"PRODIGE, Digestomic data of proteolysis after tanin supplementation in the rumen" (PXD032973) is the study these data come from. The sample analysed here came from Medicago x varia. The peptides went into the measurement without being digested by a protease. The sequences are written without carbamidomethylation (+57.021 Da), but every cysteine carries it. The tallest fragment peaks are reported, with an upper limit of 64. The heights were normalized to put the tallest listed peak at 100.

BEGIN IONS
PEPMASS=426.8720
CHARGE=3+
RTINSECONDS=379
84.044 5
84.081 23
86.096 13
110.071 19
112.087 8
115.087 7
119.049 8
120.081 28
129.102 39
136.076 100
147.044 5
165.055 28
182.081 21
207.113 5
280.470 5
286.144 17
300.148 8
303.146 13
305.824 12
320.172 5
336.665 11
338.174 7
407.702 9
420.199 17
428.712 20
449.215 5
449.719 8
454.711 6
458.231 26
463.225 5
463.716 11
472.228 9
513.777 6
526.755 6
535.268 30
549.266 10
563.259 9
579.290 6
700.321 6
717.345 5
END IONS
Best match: YRENHRSPGY (0.99)
Molecular formula: C55H79N19O17; Monoisotopic mass: 1277.5901 Da; Mass error: +3.2 ppm; Explained intensity: 46%; Cleavages seen: 7 of 9; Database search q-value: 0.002; Observed mass: 1277.594 Da
Ions assigned:
| m/z | ion |
|---|---|
| 84.044 | imm(E-H2O) |
| 110.071 | imm(H) |
| 112.087 | imm(R-NH3) |
| 136.076 | imm(Y) |
| 182.081 | y1 |
| 303.146 | b2-NH3 |
| 320.172 | b2 |
| 420.199 | b6-NH3 2+ |
| 428.712 | b6 2+ |
| 449.215 | b3 |
| 463.225 | b7-H2O 2+ |
| 463.716 | b7-NH3 2+ |
| 472.228 | b7 2+ |
| 549.266 | b9 2+ |
| 563.259 | b4 |
| 579.290 | y5 |
| 700.321 | b5 |